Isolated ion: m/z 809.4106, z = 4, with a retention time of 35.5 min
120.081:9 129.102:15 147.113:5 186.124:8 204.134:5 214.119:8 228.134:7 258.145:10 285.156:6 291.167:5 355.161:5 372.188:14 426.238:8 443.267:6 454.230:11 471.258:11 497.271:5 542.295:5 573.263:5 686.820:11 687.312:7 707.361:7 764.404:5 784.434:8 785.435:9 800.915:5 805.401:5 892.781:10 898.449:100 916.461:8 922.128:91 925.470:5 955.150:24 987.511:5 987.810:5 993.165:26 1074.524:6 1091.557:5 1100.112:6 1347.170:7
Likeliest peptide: SGLNVAPIITHRLPYTEFREGFEAMNSGK [90%]
Modifications: none; Error: -4.9 ppm; Bonds covered: 8 of 28; From protein: L-threonine 3-dehydrogenase (tdh, B2UMC7); Precursor neutral mass: 3233.613 Da; Order not shown by the fragments: S1-L3, P7-E17, F18-N26
Peak assignments: 147.113 [y1 +K]; 204.134 [y2 +G]; 291.167 [y3 +S]; 686.820 [y12++]; 1347.170 [y23++]; 898.449 [y23+++]; 922.128 [y24+++ +A]; 955.150 [y25+++ +V]; 993.165 [y26+++ +N]; 258.145 [b3 +SGL]; 372.188 [b4 +N]; 471.258 [b5 +V]; 542.295 [b6 +A]; 129.102 [y1-H2O]; 186.124 [y2-H2O]; 355.161 [b4-NH3]; 454.230 [b5-NH3]; 214.119 [internal-NV]; 228.134 [internal-LN]; 285.156 [internal-GLN]; 120.081 [imm F]

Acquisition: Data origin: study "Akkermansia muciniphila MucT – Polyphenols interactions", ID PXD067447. The sample analysed here came from Akkermansia muciniphila ATCC BAA-835. Recorded for this sample: strain: MucT (ATCC BAA-835); material: cells; medium: basal medium; treatment: vehicle control; time: 21 h. enzyme=trypsin. Spectra were recorded on Orbitrap Exploris 480 using HCD fragmentation.